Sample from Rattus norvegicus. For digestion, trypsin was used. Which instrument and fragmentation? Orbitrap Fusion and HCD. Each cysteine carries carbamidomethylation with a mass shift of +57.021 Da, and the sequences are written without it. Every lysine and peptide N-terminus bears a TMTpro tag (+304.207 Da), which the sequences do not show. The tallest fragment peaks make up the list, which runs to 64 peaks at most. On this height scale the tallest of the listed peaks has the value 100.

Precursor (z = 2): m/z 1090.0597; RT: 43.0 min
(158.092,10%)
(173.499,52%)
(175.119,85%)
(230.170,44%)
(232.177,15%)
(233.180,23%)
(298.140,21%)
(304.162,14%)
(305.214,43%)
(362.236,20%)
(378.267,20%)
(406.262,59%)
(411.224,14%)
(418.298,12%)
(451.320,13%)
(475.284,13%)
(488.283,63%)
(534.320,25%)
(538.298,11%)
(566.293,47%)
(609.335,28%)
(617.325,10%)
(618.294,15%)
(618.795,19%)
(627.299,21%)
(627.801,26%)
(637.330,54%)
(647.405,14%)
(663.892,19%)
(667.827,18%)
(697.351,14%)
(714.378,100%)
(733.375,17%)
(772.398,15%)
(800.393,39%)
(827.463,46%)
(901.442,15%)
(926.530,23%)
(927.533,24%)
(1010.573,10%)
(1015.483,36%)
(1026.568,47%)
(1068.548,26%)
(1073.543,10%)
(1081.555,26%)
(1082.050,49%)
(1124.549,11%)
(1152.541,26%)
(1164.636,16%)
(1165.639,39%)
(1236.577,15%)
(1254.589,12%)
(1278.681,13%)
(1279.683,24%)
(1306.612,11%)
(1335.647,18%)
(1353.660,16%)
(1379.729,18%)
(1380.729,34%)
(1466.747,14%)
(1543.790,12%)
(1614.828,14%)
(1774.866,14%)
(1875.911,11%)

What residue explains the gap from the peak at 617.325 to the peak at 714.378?
Between the peaks lies a gap of 97.053, matching proline (P), for which the residue mass is 97.053.

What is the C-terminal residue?
R, that is, arginine.

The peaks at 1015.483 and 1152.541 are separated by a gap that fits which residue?
gap=137.058; residue=histidine (H); residue mass=137.059

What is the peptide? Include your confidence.
TCAYTNHTVLPEALER - 99%

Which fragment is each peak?
mz,ion
175.119,y1
304.162,y2
488.283,y4
617.325,y5
714.378,y6
827.463,y7
926.530,y8
1164.636,y10
1278.681,y11
1379.729,y12
406.262,b1
566.293,b2
637.330,b3
800.393,b4
901.442,b5
1015.483,b6
1152.541,b7
627.299,b8^2
733.375,b10^2
158.092,y1-NH3
697.351,y6-NH3
618.294,b8-H2O^2
667.827,b9-H2O^2
378.267,a1
538.298,a2
609.335,a3
772.398,a4
1124.549,a7
1081.555,p-NH3^2
298.140,PEA internal
411.224,LPEA internal
305.214,cleaved tag
618.795,b8-H2O^2+i
627.801,b8^2+i
927.533,y8+i
1082.050,p-NH3^2+i